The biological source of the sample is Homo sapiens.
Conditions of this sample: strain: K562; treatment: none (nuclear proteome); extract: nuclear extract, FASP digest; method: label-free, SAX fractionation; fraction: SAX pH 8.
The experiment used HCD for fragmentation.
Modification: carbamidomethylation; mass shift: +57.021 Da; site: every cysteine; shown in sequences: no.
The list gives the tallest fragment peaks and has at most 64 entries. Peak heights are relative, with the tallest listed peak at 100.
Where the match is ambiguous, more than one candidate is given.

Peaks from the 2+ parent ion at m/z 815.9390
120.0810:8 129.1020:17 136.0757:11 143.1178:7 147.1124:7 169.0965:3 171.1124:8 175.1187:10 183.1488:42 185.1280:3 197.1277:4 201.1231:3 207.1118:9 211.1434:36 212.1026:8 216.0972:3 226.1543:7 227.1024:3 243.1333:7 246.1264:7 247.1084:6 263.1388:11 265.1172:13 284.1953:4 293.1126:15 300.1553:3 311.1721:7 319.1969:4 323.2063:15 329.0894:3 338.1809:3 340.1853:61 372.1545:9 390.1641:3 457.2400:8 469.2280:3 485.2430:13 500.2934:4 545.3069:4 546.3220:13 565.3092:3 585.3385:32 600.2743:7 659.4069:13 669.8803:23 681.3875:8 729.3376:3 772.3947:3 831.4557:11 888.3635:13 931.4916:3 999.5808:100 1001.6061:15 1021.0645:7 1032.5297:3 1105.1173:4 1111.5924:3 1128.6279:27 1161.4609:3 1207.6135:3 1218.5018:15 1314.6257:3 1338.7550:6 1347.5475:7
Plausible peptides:
* EYPIEPSGVLGAVATK [almost certain, 99%]
Modifications: none; Error: +1.3 ppm; Intensity explained: 48%; Bonds covered: 9 of 15; Stretches of unproven order: E1-Y2, S7-V9, G11-V13, A14-T15
Peak assignments: y1-H2O = 129.1020; imm(Y) = 136.0757; y1 = 147.1124; a2 = 265.1172; b2 = 293.1126; y3 = 319.1969; internal PIE = 340.1853; b3-H2O = 372.1545; b3 = 390.1641; b4-H2O = 485.2430; y11++ = 500.2934; y6 = 546.3220; y7 = 659.4069; y14++ = 669.8803; b6 = 729.3376; y11 = 999.5808; y12-NH3 = 1111.5924; y12 = 1128.6279; y14 = 1338.7550